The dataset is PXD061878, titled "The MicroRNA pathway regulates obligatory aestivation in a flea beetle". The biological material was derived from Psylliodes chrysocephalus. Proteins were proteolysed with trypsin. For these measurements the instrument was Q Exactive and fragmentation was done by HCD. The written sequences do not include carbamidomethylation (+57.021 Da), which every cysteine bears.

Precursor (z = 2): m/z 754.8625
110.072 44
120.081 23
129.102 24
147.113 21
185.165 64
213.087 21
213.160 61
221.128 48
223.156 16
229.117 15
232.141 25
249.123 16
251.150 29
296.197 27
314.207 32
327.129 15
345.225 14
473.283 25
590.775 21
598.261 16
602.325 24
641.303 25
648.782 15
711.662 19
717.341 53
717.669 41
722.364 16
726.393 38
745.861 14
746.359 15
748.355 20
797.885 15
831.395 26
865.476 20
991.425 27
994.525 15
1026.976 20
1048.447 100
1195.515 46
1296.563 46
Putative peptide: VLTFGCNDEGALGR (confidence 0.99)
Molecular formula: C63H101N19O22S; Matched intensity: 58%; Bonds covered: 9 of 13; Protein: RCC1-like domain-containing protein (PSYICH_LOCUS2684, A0A9P0CKC7); Residues whose order the peaks leave open: V1-L2, N7-D8, G10-A11, G13-R14
What each peak is: 1048.447 (y10); 185.165 (a2); 213.160 (b2); 221.128 (internal TF-CO); 1195.515 (y11); 1296.563 (y12); 314.207 (b3); 296.197 (b3-H2O); 991.425 (y9); 831.395 (y8); 473.283 (y5); 232.141 (y2); 602.325 (y6); 120.081 (immonium F); 598.261 (y11^2); 249.123 (internal TF); 648.782 (y12^2); 746.359 (p-H2O^2 isotope); 745.861 (p-H2O^2); 345.225 (y3)